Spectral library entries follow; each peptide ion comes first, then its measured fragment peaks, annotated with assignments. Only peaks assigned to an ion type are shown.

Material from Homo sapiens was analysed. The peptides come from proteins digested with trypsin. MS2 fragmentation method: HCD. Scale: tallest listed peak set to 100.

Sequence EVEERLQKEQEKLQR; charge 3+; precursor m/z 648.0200
101.072 3 Q immonium
102.056 8 a1+
175.119 14 y1+
201.124 20 a2+
211.108 4 b2-H2O+
229.119 5 b2+
416.262 5 y3+
456.749 4 y7-H2O++
465.755 3 y7++
528.968 5 y12+++
544.359 7 y4+
562.291 5 b9-H2O++
571.296 6 b9++
605.004 5 y14+++
605.340 7 y14+++ isotope
642.014 100 p-H2O+++
673.399 6 y5+
763.895 4 b12++
784.433 3 y6-NH3+
792.948 5 y12++
801.458 7 y6+
848.953 3 y13-NH3++
857.467 24 y13++
866.436 3 b7-H2O+
884.455 4 b7+
907.000 4 y14++
930.503 4 y7+
Certainty: high

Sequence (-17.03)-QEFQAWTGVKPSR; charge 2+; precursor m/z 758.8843
120.082 51 F immonium
159.092 10 W immonium
175.119 22 y1+
276.134 56 int(FQ)
342.177 6 y3-NH3+
347.171 6 int(FQA)
359.204 69 y3+
360.156 9 a3+
372.722 8 y7++
387.167 12 int(EFQ-H2O)
388.150 30 b3+
405.177 30 int(EFQ)
465.761 14 y8++
487.298 41 y4+
488.213 12 a4+
501.280 11 y9++
516.209 59 b4+
556.799 8 y10-NH3++
586.366 7 y5+
587.246 55 b5+
643.389 65 y6+
744.436 100 y7+
750.367 6 p-NH3++
773.325 7 b6+
930.516 77 y8+
1001.553 52 y9+
1112.585 6 y10-NH3+
1129.613 9 y10+
Certainty: high

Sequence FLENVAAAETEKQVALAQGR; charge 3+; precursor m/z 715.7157
120.081 73 F immonium
214.119 6 int(NV)
232.140 5 y2+
233.165 100 a2+
244.093 10 int(EN)
261.160 51 b2+
325.150 4 int(ENV-H2O)
343.161 9 int(ENV)
357.177 5 int(LEN)
360.200 6 y3+
390.204 8 b3+
431.237 11 y4+
504.246 8 b4+
544.321 13 y5+
575.319 6 a5+
586.288 6 b5-NH3+
600.840 6 y11++
603.314 7 b5+
615.357 31 y6+
665.362 9 y12++
700.879 20 y13++
736.396 27 y14++
763.406 7 y15-NH3++
771.916 92 y15++
821.451 19 y16++
842.484 14 y8+
878.471 42 y17++
933.986 11 y18-H2O++
934.484 14 y18-NH3++
942.993 82 y18++
970.583 9 y9+
999.536 8 y19++
1099.617 6 y10+
1200.667 10 y11+
1329.706 4 y12+
Certainty: high

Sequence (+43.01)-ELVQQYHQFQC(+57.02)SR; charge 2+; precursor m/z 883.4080
173.055 51 b1+
175.119 30 y1+
258.144 10 a2+
286.139 100 b2+
341.218 10 int(LVQ)
385.208 46 b3+
422.183 10 y3+
550.244 28 y4+
618.274 10 y9-H2O++
618.769 10 y9-NH3++
682.302 12 y10-H2O++
682.797 42 y10-NH3++
691.314 26 y10++
697.306 58 y5+
740.847 29 y11++
797.387 26 y12++
825.369 52 y6+
874.895 52 p-NH3++
941.457 10 b7+
962.429 97 y7+
1069.519 11 b8+
1125.492 79 y8+
1253.557 46 y9+
1364.587 24 y10-NH3+
1381.612 59 y10+
Certainty: high

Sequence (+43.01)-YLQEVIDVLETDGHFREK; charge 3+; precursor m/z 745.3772
101.071 11 Q immonium
136.076 73 Y immonium
179.081 100 a1+
207.076 71 b1+
229.118 12 int(EV)
242.150 25 int(LQ)
258.109 24 int(QE)
320.160 28 b2+
328.187 16 int(VID)
357.177 14 int(QEV)
371.192 15 int(LQE)
457.229 12 int(EVID)
470.260 8 int(LQEV)
577.261 10 b4+
579.324 9 y4+
616.307 14 y10++
665.841 23 y11++
723.355 36 y12++
773.406 37 y6+
779.897 61 y13++
829.431 45 y14++
884.948 15 y15-H2O++
888.433 10 y7+
893.953 58 y15++
948.976 12 y16-H2O++
949.470 43 y16-NH3++
957.982 31 y16++
989.481 22 y8+
1014.523 23 y17++
1118.522 23 y9+
1231.606 25 y10+
1330.675 7 y11+
1445.696 9 y12+
Certainty: high